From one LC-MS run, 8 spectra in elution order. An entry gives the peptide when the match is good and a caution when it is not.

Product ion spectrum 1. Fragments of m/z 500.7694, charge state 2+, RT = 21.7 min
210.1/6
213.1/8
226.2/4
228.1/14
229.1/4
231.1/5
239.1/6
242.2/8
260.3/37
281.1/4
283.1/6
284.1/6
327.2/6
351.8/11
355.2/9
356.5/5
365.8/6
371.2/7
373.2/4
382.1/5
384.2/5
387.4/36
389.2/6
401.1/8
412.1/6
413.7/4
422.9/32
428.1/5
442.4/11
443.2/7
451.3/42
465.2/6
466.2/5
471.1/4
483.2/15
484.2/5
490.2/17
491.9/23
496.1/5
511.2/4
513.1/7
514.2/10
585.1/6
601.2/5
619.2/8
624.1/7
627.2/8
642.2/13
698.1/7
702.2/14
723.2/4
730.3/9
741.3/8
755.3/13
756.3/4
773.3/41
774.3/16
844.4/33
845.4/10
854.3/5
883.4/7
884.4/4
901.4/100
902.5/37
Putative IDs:
* VGAAT[-18.0106]ETELK (confidence 75%)
* VGAATE[-18.0106]TELK (confidence 10%)
Same sequence; the site is what is uncertain.
Peak annotations (first sequence): 210.1 -> b3-H2O; 228.1 -> b3; 242.2 -> y2-H2O; 260.3 -> y2; 281.1 -> b4-H2O; 351.8 -> y6(2+); 371.2 -> y3-H2O; 382.1 -> b5; 387.4 -> y7(2+); 389.2 -> y3; 422.9 -> y8(2+); 442.4 -> y9-H2O(2+); 451.3 -> y9(2+); 483.2 -> a6; 490.2 -> y4; 491.9 -> parent-H2O(2+); 511.2 -> b6; 601.2 -> y5-H2O; 619.2 -> y5; 702.2 -> y6; 741.3 -> b8; 755.3 -> y7-H2O; 773.3 -> y7; 774.3 -> y7 iso1; 844.4 -> y8; 845.4 -> y8 iso1; 854.3 -> b9; 883.4 -> y9-H2O; 901.4 -> y9; 902.5 -> y9 iso1

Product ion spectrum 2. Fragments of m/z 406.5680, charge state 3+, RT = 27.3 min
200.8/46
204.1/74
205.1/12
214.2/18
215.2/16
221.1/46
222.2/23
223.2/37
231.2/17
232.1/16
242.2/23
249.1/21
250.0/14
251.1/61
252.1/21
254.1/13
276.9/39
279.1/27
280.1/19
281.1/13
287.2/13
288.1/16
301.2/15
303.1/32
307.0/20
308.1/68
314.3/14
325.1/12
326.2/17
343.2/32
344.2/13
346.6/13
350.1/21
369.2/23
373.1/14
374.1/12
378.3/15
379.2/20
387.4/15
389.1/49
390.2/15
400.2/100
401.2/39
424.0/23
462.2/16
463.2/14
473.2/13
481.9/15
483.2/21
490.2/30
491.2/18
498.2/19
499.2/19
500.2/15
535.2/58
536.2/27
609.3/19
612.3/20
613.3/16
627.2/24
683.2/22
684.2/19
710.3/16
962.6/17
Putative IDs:
* KITFT[-18.0106]GSTPVGK (confidence 35%)
* KITFTGST[-18.0106]PVGK (confidence 35%)
* KITFTGS[-18.0106]TPVGK (confidence 15%)
Same sequence; the site is what is uncertain.
Peak annotations (first sequence): 200.8 -> y4(2+); 204.1 -> y2; 214.2 -> a2; 242.2 -> b2; 251.1 -> y5(2+); 287.2 -> b5(2+); 303.1 -> y3; 326.2 -> b3-NH3; 343.2 -> b3; 400.2 -> y4; 473.2 -> b4-NH3; 490.2 -> b4

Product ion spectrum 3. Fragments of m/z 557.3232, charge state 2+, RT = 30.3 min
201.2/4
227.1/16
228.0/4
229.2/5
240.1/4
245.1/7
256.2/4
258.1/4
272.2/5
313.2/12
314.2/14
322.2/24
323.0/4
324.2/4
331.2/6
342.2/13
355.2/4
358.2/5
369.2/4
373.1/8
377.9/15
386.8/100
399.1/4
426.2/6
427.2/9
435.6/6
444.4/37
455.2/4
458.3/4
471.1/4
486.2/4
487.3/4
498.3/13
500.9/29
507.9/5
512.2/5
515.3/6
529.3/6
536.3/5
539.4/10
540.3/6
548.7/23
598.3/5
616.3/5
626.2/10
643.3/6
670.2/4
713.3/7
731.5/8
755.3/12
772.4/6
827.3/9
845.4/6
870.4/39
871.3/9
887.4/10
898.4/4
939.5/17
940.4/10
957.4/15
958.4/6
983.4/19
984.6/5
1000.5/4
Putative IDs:
* ILDEQAIRR (confidence 99%)
Peak annotations: 227.1 -> b2; 258.1 -> y4(2+); 313.2 -> y2-H2O; 314.2 -> a3 or y2-NH3; 322.2 -> y5(2+); 324.2 -> b3-H2O; 331.2 -> y2; 342.2 -> b3; 377.9 -> y6-H2O(2+); 386.8 -> y6(2+); 427.2 -> y3-NH3; 444.4 -> y3 or y7(2+); 471.1 -> b4; 498.3 -> y4-NH3; 500.9 -> y8(2+); 515.3 -> y4; 643.3 -> y5; 670.2 -> b6; 772.4 -> y6; 870.4 -> y7-NH3; 871.3 -> y7-NH3 iso1; 887.4 -> y7; 939.5 -> b8; 940.4 -> b8 iso1; 983.4 -> y8-NH3; 984.6 -> y8-NH3 iso1; 1000.5 -> y8

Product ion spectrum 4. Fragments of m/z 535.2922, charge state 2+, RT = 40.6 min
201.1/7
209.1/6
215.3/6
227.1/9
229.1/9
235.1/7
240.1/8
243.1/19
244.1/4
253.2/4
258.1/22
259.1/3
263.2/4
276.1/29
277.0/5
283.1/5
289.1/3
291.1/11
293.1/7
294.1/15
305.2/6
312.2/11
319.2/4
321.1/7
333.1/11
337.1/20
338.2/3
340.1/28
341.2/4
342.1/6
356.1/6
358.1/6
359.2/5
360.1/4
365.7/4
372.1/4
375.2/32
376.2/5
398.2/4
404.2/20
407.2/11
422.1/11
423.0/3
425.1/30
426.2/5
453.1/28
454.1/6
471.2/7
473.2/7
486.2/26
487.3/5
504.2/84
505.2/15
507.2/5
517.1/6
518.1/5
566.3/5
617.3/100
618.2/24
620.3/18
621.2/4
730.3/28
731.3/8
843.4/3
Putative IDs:
* ED[-18.0106]LLIEVEK (confidence 60%)
* E[-18.0106]DLLIEVEK (confidence 30%)
Same sequence; the site is what is uncertain.
Peak annotations (first sequence): 227.1 -> b2; 258.1 -> y2-H2O; 276.1 -> y2; 312.2 -> a3; 340.1 -> b3; 365.7 -> y6(2+); 375.2 -> y3; 376.2 -> y3 iso1; 422.1 -> y7(2+); 425.1 -> a4; 453.1 -> b4; 454.1 -> b4 iso1; 486.2 -> y4-H2O; 487.3 -> y4-H2O iso1; 504.2 -> y4; 505.2 -> y4 iso1; 566.3 -> b5; 617.3 -> y5; 618.2 -> y5 iso1; 730.3 -> y6; 731.3 -> y6 iso1

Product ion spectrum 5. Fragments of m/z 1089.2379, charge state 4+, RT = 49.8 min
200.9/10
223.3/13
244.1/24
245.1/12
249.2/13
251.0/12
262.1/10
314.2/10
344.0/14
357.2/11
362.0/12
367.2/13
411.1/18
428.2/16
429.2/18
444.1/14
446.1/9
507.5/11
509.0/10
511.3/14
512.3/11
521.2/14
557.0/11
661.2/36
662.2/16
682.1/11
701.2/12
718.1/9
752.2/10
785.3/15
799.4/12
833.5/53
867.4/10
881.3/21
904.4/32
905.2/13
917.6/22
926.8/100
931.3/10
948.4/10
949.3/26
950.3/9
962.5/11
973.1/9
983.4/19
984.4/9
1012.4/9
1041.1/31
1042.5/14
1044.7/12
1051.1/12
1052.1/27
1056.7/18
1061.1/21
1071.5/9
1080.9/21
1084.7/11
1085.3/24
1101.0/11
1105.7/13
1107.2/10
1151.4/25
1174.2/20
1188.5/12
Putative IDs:
* NPDTTTSWHFTVDDTEIYQHLPLNEN[+0.9840]GWHAGDGNGSGNR (confidence 55%)
* N[+0.9840]PDTTTSWHFTVDDTEIYQHLPLNENGWHAGDGNGSGNR (confidence 15%)
* NPDTTTSWHFTVDDTEIYQHLPLN[+0.9840]ENGWHAGDGNGSGNR (confidence 15%)
* NPDTTTSWHFTVDDTEIYQHLPLNENGWHAGDGNGSGNR via the M+1 peak (confidence 5%)
The 1 Da shift has two readings: isotope or deamidation.
Peak annotations (first sequence): 411.1 -> b4-NH3; 428.2 -> b4; 521.2 -> y11(2+) or b9(2+); 661.2 -> y7; 662.2 -> y7 iso1; 833.5 -> y9; 904.4 -> y10; 905.2 -> y10 iso1; 926.8 -> y18(2+); 983.4 -> y19(2+); 1041.1 -> y11; 1052.1 -> y20(2+); 1056.7 -> y29(3+)

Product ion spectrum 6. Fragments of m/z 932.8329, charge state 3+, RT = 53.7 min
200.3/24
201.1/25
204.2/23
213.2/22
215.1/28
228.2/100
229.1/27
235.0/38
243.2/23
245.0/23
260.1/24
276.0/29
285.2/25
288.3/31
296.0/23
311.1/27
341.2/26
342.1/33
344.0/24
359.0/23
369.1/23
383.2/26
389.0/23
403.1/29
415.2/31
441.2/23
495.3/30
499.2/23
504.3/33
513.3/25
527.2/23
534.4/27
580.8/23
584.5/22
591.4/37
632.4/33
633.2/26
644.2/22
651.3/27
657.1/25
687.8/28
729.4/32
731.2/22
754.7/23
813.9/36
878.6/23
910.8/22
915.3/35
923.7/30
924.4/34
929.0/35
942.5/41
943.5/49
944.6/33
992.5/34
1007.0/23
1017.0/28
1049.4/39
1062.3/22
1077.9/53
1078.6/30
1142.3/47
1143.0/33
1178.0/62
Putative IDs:
* NILTAEGLQVMATREPGGIDIAEQIR via the M+1 peak (confidence 99%)
Peak annotations: 228.2 -> b2; 288.3 -> y2; 341.2 -> b3; 495.3 -> b5-H2O; 513.3 -> b5; 729.4 -> y6; 813.9 -> y15(2+); 929.0 -> y17(2+); 992.5 -> y18(2+); 1049.4 -> y19(2+); 1077.9 -> y20(2+); 1142.3 -> y21(2+); 1178.0 -> y22(2+)

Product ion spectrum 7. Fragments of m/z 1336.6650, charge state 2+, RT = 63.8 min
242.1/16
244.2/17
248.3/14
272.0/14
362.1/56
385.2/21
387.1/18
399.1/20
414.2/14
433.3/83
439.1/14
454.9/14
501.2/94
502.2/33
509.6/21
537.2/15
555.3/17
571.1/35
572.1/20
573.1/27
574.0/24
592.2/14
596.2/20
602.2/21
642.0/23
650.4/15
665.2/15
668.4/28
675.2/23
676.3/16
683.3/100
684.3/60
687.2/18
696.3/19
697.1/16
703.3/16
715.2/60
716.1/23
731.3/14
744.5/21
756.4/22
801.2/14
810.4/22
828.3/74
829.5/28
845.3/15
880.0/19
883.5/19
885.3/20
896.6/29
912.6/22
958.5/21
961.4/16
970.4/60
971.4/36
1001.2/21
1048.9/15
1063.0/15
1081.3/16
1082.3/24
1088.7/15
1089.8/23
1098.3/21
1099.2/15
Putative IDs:
* GSIKDTLIEMEQDLQSSISYAGGTK via the M+1 peak (confidence 98%)
Peak annotations: 248.3 -> y2; 362.1 -> y4; 433.3 -> y5; 501.2 -> b5; 502.2 -> b5 iso1; 596.2 -> y6; 602.2 -> b6; 683.3 -> y7; 715.2 -> b7; 716.1 -> b7 iso1; 810.4 -> b8-H2O; 828.3 -> b8; 829.5 -> b8 iso1; 883.5 -> y9; 970.4 -> y10; 971.4 -> y10 iso1; 1098.3 -> y11; 1099.2 -> y11 iso1

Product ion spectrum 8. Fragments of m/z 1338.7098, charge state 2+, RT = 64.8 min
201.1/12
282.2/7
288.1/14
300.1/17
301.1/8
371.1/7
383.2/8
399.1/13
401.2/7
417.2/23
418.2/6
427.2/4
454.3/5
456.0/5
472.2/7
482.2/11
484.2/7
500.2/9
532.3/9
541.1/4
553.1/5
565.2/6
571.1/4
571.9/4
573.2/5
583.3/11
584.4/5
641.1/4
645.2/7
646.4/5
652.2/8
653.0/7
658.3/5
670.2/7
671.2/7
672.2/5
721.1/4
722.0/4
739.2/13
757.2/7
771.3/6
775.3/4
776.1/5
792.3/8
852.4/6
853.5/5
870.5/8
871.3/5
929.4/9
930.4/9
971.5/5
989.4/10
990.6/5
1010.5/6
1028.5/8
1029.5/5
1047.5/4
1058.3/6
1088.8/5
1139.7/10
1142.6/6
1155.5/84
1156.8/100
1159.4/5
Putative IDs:
* EAVVTTSSLTGIVYVPEHFIDEIR via the M+1 peak (confidence 99%)
Peak annotations: 201.1 -> b2; 282.2 -> b3-H2O; 288.1 -> y2; 300.1 -> b3; 371.1 -> a4; 399.1 -> b4; 417.2 -> y3; 418.2 -> y3 iso1; 472.2 -> a5; 482.2 -> b5-H2O; 500.2 -> b5; 532.3 -> y4; 573.2 -> a6; 583.3 -> b6-H2O; 584.4 -> b6-H2O iso1; 645.2 -> y5; 792.3 -> y6; 870.5 -> b9-H2O; 871.3 -> b9-H2O iso1; 929.4 -> y7; 971.5 -> b10-H2O; 989.4 -> b10; 990.6 -> b10 iso1; 1028.5 -> b11-H2O; 1029.5 -> b11-H2O iso1; 1155.5 -> y9

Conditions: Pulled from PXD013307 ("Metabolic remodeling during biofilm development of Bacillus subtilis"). The sample under study is from Bacillus subtilis subsp. subtilis NCIB 3610 = ATCC 6051 = DSM 10. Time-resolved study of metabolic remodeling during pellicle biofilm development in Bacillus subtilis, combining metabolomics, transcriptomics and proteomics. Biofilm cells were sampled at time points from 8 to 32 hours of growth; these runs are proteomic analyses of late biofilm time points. Conditions of this sample: strain: NCIB 3610; material: pellicle biofilm cells; time: 28 h. The protein sample was treated with trypsin for digestion. These are HCD spectra. Expect fragment mass errors of up to 0.5 m/z.